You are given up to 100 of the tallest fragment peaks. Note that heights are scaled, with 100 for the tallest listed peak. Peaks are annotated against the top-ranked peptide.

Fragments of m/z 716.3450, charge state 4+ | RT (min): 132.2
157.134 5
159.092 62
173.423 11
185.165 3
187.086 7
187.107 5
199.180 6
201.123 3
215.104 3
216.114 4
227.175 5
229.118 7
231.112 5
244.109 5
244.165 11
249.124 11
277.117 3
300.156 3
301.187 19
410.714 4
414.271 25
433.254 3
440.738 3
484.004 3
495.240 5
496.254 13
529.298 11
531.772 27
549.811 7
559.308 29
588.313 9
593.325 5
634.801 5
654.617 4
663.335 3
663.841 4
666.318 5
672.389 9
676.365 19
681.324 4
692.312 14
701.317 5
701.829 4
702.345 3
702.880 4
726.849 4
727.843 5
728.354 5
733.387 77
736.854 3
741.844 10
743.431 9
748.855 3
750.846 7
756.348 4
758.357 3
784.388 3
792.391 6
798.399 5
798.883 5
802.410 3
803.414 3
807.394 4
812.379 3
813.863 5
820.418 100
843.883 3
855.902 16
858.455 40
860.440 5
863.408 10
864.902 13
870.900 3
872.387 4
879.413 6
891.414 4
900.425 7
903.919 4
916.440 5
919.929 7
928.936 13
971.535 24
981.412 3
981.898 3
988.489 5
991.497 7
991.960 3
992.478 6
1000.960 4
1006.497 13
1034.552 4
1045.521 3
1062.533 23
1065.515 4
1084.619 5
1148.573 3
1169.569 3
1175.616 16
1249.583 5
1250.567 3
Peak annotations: 244.165 is y2 +PK | 301.187 is y3 +G | 414.271 is y4 +I | 529.298 is y5 +D | 676.365 is y6 +F | 733.387 is y7 +G | 820.418 is y8 +S | 410.714 is y8++ | 1006.497 is y9 +W | 1249.583 is y12 +DAG | 277.117 is b2 +EF | 701.317 is b12++ | 750.846 is b13++ +V | 807.394 is b14++ +I | 864.902 is b15++ +D | 900.425 is b16++ +A | 928.936 is b17++ +G | 802.410 is y8-H2O | 988.489 is y9-H2O | 495.240 is y9-NH3++ | 634.801 is b11-H2O++ | 692.312 is b12-H2O++ | 741.844 is b13-H2O++ | 798.883 is b14-NH3++ | 855.902 is b15-H2O++ | 891.414 is b16-H2O++ | 919.929 is b17-H2O++ | 249.124 is a2 | 187.107 is int(VD-CO) | 201.123 is int(ID-CO) | 215.104 is int(VD) | 216.114 is int(GW-CO) | 229.118 is int(ID) | 244.109 is int(GW) | 300.156 is int(IDA) | 496.254 is int(TEHK) | 159.092 is immonium W | 803.414 is y8-H2O iso1
Plausible peptides:
- EFSNDTEHKVVDVIDAGWSGFDIGPK: confident
Mods: none
Theoretical neutral mass: 2861.3508 Da
Intensity explained: 56%
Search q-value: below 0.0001
Order not fixed by the main ion series: E1-F2, S3-D12, P25-K26

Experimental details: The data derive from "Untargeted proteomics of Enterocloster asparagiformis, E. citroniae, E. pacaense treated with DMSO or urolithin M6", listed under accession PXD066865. The digestion used trypsin. The mass spectrometer was Orbitrap Fusion.